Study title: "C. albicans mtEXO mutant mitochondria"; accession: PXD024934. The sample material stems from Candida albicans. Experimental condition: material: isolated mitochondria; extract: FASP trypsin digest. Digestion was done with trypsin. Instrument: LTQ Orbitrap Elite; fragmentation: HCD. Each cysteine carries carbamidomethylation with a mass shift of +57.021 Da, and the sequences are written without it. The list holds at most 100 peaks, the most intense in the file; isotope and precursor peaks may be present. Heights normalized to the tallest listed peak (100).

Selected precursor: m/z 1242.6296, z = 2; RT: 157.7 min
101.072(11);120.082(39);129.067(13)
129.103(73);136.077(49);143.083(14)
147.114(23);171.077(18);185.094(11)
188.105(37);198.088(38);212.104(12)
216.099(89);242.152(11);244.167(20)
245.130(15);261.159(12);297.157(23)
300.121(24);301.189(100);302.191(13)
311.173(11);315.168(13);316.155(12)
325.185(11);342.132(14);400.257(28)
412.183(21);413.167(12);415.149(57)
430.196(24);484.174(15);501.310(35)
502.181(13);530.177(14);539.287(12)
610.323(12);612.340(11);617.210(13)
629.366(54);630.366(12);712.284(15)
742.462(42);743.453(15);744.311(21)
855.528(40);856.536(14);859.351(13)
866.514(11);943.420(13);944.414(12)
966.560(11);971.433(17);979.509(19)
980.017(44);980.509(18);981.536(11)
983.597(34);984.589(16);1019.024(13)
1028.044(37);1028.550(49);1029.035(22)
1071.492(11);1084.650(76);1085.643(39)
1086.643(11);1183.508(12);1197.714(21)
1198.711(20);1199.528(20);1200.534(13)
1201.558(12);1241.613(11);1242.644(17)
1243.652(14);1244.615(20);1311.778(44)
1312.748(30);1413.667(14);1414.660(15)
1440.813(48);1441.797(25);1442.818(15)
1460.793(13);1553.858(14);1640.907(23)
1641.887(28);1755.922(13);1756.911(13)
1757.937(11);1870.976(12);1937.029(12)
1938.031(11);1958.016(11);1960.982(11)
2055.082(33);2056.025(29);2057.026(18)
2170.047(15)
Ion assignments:
147.114 y1+ +K
244.167 y2+ +P
301.189 y3+ +G
400.257 y4+ +V
501.310 y5+ +T
629.366 y6+ +Q
742.462 y7+ +I
855.528 y8+ +L
983.597 y9+ +Q
1084.650 y10+ +T
1197.714 y11+ +L
1311.778 y12+ +N
1440.813 y13+ +E
1640.907 y15+ +SL
1755.922 y16+ +D
1870.976 y17+ +D
1958.016 y18+ +S
979.509 y18++
2055.082 y19+ +P
1028.044 y19++
216.099 b2+ +NT
315.168 b3+ +V
430.196 b4+ +D
129.103 y1-H2O+
612.340 y6-NH3+
966.560 y9-NH3+
1019.024 y19-H2O++
198.088 b2-H2O+
297.157 b3-H2O+
412.183 b4-H2O+
413.167 b4-NH3+
712.284 b7-NH3+
188.105 a2+
185.094 internal PS
242.152 internal QL
300.121 internal DPS
316.155 internal TVD
415.149 internal DPSD
502.181 internal PSDDS
101.072 Imm-Q
302.191 y3+ iso1
630.366 y6+ iso1
856.536 y8+ iso1
980.017 y18++ iso1
1028.550 y19++ iso1
1198.711 y11+ iso1
1756.911 y16+ iso1
Call: NTVDPSDDSLENLTQLIQTVGPK [firm]
Monoisotopic mass: 2483.2391 Da; Error: +2.2 ppm; Explained intensity: 61%; Cleavages seen: 20 of 22; Organism: Candida albicans